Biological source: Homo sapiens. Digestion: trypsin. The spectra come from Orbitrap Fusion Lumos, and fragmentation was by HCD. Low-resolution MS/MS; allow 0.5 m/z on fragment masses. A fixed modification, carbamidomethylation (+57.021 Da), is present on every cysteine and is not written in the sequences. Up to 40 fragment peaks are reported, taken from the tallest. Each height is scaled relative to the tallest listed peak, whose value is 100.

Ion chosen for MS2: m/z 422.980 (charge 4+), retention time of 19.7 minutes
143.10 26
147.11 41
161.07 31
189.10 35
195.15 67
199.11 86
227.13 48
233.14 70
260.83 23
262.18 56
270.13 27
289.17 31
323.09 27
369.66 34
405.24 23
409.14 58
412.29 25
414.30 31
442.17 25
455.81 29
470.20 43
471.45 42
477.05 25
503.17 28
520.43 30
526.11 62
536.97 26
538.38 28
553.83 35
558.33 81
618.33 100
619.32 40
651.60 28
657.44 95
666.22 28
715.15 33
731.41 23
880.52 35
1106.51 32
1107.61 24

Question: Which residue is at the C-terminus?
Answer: Lysine [K].

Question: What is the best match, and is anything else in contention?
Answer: LFKGHPETLEKFDK
Confidence in the match: 99%
Close rivals: none close

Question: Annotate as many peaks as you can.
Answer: y1+ = 147.11; b3++ = 195.15; a2+ = 233.14; y2+ = 262.18; y9+++ = 369.66; b7++ = 405.24; y3+ = 409.14; b8++ = 455.81; y12+++ or b12+++ = 477.05; y13+++ = 526.11; y9++ = 553.83; y5+ = 666.22; y12++ = 715.15; y7+ = 880.52; y9+ = 1106.51; y9+ isotope = 1107.61

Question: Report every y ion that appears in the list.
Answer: y1, y2, y3, y5, y7, y9, y12 and y13.

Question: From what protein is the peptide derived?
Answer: Myoglobin (MB, P02144), residues 33 to 46.